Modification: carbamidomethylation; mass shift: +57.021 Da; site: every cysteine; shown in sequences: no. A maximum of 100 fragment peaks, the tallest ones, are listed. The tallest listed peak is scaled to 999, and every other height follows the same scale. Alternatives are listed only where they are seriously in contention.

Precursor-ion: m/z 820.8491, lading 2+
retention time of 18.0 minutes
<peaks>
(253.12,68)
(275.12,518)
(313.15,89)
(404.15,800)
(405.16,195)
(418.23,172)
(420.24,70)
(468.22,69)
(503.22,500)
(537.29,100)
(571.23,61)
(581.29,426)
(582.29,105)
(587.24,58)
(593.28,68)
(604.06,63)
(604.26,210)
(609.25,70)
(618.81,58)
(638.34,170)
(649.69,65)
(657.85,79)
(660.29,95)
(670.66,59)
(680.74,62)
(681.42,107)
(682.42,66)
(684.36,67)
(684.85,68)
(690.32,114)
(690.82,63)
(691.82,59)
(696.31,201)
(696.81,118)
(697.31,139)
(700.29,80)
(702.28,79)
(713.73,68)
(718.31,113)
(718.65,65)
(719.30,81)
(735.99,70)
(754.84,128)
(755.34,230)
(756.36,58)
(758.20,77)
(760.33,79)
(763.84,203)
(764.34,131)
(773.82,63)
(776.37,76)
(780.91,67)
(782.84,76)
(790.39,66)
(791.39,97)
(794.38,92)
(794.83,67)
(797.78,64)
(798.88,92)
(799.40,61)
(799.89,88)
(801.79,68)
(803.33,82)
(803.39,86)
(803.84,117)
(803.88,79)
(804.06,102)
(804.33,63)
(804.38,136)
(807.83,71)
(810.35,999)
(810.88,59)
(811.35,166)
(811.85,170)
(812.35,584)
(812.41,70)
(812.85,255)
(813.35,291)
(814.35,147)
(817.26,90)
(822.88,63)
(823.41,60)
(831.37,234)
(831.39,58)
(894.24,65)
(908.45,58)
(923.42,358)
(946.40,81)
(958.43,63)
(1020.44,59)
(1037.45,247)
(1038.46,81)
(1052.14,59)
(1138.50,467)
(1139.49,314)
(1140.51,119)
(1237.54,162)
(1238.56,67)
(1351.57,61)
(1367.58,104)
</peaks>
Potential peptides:
1. NCEVTNLNDYREN (prob. 99%)
Calculated monoisotopic mass: 1639.6896 Da | Precursor mass error: -3.7 ppm | Matched intensity: 51% | Backbone bonds with an ion: 10 of 12 | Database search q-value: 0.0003 | Species: Homo sapiens | Observed mass: 1639.684 Da | Specificity: one end was not made by the enzyme
Annotation:
275.12	b2
404.15	b3
405.16	b3+i
418.23	y3
503.22	b4
581.29	y4
582.29	y4+i
587.24	b5-NH3
604.26	b5
690.32	a6 or b11²⁺
696.31	y5
700.29	b6-H2O
718.31	b6
754.84	b12²⁺ or y12-H2O²⁺
763.84	y12²⁺
803.39	a7
810.35	y6
811.85	parent-H2O²⁺
831.37	b7
923.42	y7
1020.44	y8-NH3
1037.45	y8
1038.46	y8+i
1138.50	y9
1139.49	y9+i
1237.54	y10
1238.56	y10+i
1351.57	a11

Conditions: This sample is of Homo sapiens origin. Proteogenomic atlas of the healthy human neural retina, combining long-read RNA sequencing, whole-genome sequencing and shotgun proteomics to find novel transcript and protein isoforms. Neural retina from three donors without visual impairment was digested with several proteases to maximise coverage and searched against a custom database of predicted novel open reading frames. Proteins were digested with chymotrypsin. Run on timsTOF Pro 2. Expect fragment mass errors of up to 0.5 m/z.